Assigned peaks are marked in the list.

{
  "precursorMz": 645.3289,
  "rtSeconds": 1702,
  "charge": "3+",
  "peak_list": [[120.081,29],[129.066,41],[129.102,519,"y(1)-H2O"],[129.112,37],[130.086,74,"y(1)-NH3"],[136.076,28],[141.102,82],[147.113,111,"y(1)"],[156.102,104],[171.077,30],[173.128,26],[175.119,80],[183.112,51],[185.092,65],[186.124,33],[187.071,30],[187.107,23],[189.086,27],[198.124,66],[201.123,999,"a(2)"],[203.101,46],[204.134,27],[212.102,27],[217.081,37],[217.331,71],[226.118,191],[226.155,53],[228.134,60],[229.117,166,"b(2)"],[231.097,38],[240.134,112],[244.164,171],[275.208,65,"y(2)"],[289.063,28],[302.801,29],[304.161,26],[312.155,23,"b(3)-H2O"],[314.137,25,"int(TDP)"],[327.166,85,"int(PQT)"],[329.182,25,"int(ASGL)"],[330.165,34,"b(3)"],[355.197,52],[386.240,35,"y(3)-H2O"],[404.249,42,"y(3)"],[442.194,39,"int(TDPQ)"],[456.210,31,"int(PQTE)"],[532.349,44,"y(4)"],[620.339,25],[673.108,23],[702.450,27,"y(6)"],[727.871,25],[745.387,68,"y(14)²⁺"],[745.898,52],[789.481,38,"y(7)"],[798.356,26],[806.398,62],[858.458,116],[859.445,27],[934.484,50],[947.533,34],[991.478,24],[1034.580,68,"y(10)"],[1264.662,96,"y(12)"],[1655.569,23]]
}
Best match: DITDPQTESSASGLKEKK (0.99)
Molecular formula: C80H136N22O33
Error: +0.4 ppm
Precursor neutral mass: 1932.965 Da
Order not shown by the fragments: D1-I2, P5-Q6, T7-E8, S9-A11, G13-L14

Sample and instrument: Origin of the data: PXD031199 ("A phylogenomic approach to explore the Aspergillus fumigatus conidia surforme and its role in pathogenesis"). Sample conditions: material: conidial surface peptides (trypsin shaving); medium: potato dextrose agar. Proteolytic enzyme: trypsin. The mass spectrometer used for acquisition was Q Exactive HF.